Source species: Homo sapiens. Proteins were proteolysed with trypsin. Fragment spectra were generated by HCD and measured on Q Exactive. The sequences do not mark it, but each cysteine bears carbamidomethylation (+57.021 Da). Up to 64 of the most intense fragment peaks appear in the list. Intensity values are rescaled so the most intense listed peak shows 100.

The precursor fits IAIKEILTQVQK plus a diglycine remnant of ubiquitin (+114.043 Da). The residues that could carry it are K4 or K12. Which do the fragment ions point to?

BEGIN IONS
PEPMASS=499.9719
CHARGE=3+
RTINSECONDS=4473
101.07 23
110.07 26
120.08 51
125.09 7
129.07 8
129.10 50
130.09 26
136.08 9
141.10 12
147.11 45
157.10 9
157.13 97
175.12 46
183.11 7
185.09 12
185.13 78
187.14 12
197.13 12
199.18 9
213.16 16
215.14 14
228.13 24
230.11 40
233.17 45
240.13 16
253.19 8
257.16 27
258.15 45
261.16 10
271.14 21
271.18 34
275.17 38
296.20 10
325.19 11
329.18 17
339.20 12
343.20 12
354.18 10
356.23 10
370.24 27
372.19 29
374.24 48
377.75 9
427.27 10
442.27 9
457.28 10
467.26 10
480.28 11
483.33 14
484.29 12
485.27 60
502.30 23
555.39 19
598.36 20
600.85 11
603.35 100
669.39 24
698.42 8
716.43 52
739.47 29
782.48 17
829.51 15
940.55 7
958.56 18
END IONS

It sits on K4: IAIK(+114.04)EILTQVQK. y3 at 374.24, y5 at 603.35 and y6 at 716.43 can be matched with the modification on K4, but not with it on K12.

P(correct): 0.99
Ion assignments: 101.07 is imm(Q) | 129.10 is y1-H2O | 130.09 is y1-NH3 | 147.11 is y1 | 157.13 is a2 | 185.13 is b2 | 187.14 is internal-LT-CO | 197.13 is internal-LT-H2O | 215.14 is internal-LT | 228.13 is internal-QV | 230.11 is internal-TQ | 257.16 is y2-H2O | 258.15 is y2-NH3 | 275.17 is y2 | 325.19 is internal-LTQ-H2O | 329.18 is internal-TQV | 343.20 is internal-LTQ | 354.18 is internal-K(+114.04)E-H2O | 356.23 is y3-H2O | 372.19 is internal-K(+114.04)E | 374.24 is y3 | 427.27 is internal-AIK(+114.04) | 442.27 is internal-LTQV | 484.29 is y4-H2O | 485.27 is y4-NH3 | 502.30 is y4 | 598.36 is internal-IK(+114.04)EI | 600.85 is y9^2 | 603.35 is y5 | 669.39 is b5 | 698.42 is y6-H2O | 716.43 is y6 | 782.48 is b6 | 829.51 is y7 | 940.55 is y8-H2O | 958.56 is y8